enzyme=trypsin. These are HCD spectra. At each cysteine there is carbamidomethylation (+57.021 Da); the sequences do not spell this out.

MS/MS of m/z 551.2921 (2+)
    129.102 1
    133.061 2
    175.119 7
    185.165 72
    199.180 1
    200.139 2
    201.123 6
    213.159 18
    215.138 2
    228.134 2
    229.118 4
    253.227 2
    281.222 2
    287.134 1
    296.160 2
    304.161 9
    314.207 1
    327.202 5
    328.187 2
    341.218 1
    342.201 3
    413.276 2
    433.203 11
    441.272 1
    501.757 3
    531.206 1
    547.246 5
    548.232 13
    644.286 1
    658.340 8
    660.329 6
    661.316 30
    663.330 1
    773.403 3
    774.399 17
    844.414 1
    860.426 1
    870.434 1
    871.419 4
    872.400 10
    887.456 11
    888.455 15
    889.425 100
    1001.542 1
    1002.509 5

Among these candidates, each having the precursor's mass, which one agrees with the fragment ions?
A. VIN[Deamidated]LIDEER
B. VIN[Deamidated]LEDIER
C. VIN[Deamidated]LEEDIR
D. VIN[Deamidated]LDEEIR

Final answer: A, VIN[Deamidated]LIDEER.

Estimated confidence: 99%
Marked peaks: 175.119 is y(1) | 185.165 is a(2) | 201.123 is int. IN[Deamidated]-CO | 213.159 is b(2) | 229.118 is int. IN[Deamidated] | 287.134 is y(2)-NH3 | 304.161 is y(2) | 328.187 is b(3) | 342.201 is int. IN[Deamidated]L | 413.276 is a(4) | 433.203 is y(3) | 441.272 is b(4) | 501.757 is y(8)^2 | 531.206 is y(4)-NH3 | 548.232 is y(4) | 644.286 is y(5)-NH3 | 661.316 is y(5) | 774.399 is y(6) | 871.419 is y(7)-H2O | 872.400 is y(7)-NH3 | 889.425 is y(7) | 1002.509 is y(8)